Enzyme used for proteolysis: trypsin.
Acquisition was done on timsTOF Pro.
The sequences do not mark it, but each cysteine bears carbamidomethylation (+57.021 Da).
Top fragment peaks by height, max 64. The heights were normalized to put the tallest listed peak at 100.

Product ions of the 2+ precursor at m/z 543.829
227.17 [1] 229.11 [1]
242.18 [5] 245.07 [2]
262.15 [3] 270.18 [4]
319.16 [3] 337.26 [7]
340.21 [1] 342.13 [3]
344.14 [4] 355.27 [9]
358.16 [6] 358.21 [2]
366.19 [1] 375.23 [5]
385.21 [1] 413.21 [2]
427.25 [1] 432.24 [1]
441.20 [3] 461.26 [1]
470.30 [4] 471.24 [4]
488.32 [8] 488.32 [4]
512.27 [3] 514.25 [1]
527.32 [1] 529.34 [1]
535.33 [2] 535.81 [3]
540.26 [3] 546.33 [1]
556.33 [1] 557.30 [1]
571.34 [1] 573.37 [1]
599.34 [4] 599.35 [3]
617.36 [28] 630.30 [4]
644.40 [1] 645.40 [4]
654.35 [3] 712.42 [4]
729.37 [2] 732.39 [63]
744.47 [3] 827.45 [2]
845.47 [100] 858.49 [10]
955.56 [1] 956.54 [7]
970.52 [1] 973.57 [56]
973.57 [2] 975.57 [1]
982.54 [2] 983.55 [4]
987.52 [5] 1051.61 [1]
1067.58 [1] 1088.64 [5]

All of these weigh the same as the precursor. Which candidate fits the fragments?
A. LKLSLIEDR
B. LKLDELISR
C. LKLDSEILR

LKLDELISR, option B.

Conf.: 99%
Peak identities:
y7	845.47
y6	732.39
y8	973.57
y5	617.36
b3	355.27
b3-H2O	337.26
y8-NH3	956.54
internal LDE	358.16
b2	242.18
y3	375.23
b6	712.42
b5	599.34
y4	488.32
b4	470.30
y2	262.15
y5-H2O	599.35
y3-NH3	358.21
a5	571.34
internal LI	227.17
y8-H2O	955.56